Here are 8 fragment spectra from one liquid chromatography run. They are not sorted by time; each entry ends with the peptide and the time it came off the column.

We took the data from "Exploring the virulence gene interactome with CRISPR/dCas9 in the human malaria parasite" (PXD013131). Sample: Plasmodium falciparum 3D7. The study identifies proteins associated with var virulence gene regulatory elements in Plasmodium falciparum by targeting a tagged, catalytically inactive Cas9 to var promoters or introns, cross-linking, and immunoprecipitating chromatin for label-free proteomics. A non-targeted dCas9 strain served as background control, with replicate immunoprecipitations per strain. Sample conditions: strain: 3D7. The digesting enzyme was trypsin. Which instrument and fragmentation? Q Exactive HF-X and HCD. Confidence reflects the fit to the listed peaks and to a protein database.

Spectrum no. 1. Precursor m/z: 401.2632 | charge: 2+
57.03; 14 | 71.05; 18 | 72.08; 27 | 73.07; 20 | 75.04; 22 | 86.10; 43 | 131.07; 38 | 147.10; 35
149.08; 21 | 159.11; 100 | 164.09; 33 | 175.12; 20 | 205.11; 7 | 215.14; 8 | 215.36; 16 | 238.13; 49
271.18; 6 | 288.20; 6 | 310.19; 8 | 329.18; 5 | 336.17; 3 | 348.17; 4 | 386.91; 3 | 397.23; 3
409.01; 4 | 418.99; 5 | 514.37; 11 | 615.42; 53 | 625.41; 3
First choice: SVTIILR
Assignment confidence: probable, 95%
Alternative assignments: n/a
Labelled peaks: y1+ = 175.12, y2+ = 288.20, y4+ = 514.37, y5+ = 615.42, y2-NH3+ = 271.18, a2+ = 159.11, int(TI) = 215.14, immonium V = 72.08, immonium L/I = 86.10
Retention time: 45.8 min

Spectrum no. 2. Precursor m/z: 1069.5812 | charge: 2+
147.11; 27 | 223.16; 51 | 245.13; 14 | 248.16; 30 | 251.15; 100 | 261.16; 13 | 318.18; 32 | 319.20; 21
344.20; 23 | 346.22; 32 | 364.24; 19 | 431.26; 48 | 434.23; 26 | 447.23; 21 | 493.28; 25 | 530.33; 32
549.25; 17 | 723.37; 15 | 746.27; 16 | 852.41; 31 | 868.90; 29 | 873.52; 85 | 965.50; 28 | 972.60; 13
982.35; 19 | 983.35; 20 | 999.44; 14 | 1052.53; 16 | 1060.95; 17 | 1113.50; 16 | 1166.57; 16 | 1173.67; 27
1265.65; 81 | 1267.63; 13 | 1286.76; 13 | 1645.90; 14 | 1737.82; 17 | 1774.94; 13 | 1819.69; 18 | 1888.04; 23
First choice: HLLETEELSNVPFVVLGNK
Assignment confidence: confident, 99%
Alternative assignments: n/a
Labelled peaks: y1+ = 147.11, y2+ = 261.16, y3+ = 318.18, y4+ = 431.26, y5+ = 530.33, y8+ = 873.52, y9+ = 972.60, y11+ = 1173.67, y12+ = 1286.76, y15+ = 1645.90, y16+ = 1774.94, y17+ = 1888.04, b2+ = 251.15, b3+ = 364.24, b4+ = 493.28, b6+ = 723.37, b7+ = 852.41, b8+ = 965.50, b9+ = 1052.53, b10+ = 1166.57, b11+ = 1265.65, b3-H2O+ = 346.22, a2+ = 223.16, int(PF) = 245.13, int(VPF) = 344.20
Retention time: 80.8 min

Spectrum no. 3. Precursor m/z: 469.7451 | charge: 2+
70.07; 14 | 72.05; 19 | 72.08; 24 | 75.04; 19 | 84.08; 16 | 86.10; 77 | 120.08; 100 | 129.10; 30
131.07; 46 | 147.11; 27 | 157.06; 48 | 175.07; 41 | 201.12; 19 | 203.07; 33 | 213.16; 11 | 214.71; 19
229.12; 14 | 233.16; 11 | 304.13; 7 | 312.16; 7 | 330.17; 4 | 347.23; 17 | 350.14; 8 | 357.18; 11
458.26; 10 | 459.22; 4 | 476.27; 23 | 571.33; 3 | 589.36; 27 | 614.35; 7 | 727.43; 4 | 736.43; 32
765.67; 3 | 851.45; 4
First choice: SDFLESIK
Assignment confidence: confident, 99%
Alternative assignments: n/a
Labelled peaks: y1+ = 147.11, y3+ = 347.23, y4+ = 476.27, y5+ = 589.36, y6+ = 736.43, y7+ = 851.45, b2+ = 203.07, b3+ = 350.14, y1-H2O+ = 129.10, y4-H2O+ = 458.26, a2+ = 175.07, int(SI) = 201.12, int(LES-H2O) = 312.16, int(LES) = 330.17, immonium K-NH3 = 84.08, immonium L/I = 86.10, immonium F = 120.08
Retention time: 53.5 min

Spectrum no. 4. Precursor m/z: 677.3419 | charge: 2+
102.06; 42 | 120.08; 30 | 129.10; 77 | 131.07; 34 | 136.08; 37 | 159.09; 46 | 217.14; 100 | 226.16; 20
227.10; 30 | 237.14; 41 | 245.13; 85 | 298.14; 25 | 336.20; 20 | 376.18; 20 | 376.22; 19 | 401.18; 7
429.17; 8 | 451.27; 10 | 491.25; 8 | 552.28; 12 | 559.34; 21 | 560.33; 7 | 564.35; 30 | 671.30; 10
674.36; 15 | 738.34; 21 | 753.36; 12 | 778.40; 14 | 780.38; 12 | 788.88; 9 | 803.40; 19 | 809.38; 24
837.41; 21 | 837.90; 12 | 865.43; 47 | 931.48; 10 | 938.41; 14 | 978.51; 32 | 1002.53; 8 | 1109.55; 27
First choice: MLMLSSSLDGTAK
Assignment confidence: confident, 99%
Alternative assignments: n/a
Labelled peaks: y4+ = 376.22, y5+ = 491.25, y8+ = 778.40, y9+ = 865.43, y10+ = 978.51, y11+ = 1109.55, b2+ = 245.13, b3+ = 376.18, y1-H2O+ = 129.10, a2+ = 217.14
Retention time: 59.7 min

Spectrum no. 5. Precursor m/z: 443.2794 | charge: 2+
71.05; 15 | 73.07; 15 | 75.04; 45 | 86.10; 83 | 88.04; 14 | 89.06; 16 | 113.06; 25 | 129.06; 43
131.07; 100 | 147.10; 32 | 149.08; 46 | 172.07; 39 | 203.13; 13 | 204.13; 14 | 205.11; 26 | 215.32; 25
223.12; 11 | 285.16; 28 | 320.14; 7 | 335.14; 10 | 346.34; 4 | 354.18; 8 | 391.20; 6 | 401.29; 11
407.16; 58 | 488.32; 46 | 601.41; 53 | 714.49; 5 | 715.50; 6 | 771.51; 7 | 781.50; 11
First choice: NGLLSIIR
Assignment confidence: confident, 99%
Alternative assignments: n/a
Labelled peaks: y3+ = 401.29, y4+ = 488.32, y5+ = 601.41, y6+ = 714.49, y7+ = 771.51, b2+ = 172.07, b3+ = 285.16, immonium L/I = 86.10
Retention time: 61.1 min

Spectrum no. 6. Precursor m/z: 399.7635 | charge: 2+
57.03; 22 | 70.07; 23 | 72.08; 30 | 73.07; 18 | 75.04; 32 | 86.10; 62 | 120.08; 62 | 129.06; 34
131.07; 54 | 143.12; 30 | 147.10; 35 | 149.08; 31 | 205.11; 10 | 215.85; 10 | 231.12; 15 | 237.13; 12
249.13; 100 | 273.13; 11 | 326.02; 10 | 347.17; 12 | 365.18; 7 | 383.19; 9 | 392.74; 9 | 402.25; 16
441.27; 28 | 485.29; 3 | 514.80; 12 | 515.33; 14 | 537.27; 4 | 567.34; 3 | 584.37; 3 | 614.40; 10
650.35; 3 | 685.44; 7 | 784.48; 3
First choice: IAVILGGR
Assignment confidence: confident, 98%
Alternative assignments: n/a
Labelled peaks: y4+ = 402.25, y5+ = 515.33, y6+ = 614.40, y7+ = 685.44, immonium V = 72.08, immonium L/I = 86.10
Retention time: 45.2 min

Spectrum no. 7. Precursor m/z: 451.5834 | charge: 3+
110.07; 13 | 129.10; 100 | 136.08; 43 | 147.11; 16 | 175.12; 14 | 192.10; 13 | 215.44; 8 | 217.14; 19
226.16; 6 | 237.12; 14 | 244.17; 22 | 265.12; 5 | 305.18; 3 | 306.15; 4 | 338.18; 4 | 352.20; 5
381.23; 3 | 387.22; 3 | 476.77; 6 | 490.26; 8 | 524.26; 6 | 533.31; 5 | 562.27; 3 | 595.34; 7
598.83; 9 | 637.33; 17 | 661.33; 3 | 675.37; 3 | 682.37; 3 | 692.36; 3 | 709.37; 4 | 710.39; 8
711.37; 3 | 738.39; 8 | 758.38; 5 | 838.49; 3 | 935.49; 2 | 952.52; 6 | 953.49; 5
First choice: GVMINKDITHPK
Assignment confidence: confident, 99%
Alternative assignments: n/a
Labelled peaks: y1+ = 147.11, y2+ = 244.17, y3+ = 381.23, y6+ = 710.39, y7+ = 838.49, y8+ = 952.52, y8++ = 476.77, y9++ = 533.31, y10++ = 598.83, b7+ = 758.38, y2-H2O+ = 226.16, y8-NH3+ = 935.49, a2+ = 129.10, int(ITH) = 352.20, immonium H = 110.07
Retention time: 27.9 min

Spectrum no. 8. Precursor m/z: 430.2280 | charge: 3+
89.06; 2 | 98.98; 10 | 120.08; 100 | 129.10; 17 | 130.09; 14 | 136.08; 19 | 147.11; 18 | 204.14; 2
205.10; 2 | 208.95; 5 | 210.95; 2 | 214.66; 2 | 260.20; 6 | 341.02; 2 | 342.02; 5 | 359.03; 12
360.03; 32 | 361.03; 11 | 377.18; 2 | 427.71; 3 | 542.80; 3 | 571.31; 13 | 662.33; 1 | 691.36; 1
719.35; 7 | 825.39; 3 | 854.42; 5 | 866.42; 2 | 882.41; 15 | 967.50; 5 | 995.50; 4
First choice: FGGLRDGYYIK
Assignment confidence: confident, 99%
Alternative assignments: n/a
Labelled peaks: y1+ = 147.11, y2+ = 260.20, y9++ = 542.80, y10++ = 571.31, b2+ = 205.10, b8+ = 866.42, y1-H2O+ = 129.10, y1-NH3+ = 130.09, immonium F = 120.08, immonium Y = 136.08
Retention time: 44.6 min